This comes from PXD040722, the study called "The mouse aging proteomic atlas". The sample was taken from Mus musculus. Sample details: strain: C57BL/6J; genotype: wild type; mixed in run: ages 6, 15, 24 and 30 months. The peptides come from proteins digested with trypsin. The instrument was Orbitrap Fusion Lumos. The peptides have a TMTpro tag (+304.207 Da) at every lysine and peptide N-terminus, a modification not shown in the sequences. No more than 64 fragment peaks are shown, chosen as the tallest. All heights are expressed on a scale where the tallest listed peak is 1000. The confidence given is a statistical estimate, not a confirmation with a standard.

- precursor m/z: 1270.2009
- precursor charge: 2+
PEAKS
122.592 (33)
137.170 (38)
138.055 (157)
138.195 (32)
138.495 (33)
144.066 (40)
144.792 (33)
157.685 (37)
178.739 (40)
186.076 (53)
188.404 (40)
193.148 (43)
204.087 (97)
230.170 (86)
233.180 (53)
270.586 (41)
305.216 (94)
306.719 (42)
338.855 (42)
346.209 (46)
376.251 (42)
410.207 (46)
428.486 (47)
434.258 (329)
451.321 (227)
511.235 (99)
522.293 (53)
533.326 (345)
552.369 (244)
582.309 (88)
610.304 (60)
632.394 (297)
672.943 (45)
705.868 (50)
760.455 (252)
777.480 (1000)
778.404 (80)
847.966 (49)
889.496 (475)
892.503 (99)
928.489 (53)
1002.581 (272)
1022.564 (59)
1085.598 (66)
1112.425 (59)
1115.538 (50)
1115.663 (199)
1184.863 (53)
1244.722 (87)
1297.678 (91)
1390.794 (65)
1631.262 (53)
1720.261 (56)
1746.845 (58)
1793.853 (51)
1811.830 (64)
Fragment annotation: 305.22 cleaved tag | 434.26 b1 | 451.32 y1 | 533.33 b2 | 552.37 y2 | 632.39 b3 | 760.46 b4 | 777.48 y4 | 889.50 b5 | 892.50 y5 | 1002.58 b6 | 1115.66 b7 | 1390.79 b9
Proposed peptide: EVVQEILQFQEDPQTK, very strong
Modifications: only the fixed ones; Calculated monoisotopic mass: 2538.3827 Da; Precursor mass error: +1.8 ppm; Matched intensity: 61%; Bonds covered: 12 of 15; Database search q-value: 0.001; Measured neutral mass: 2538.387 Da; Stretches of unproven order: Q8-F9, Q10-E11, P13-Q14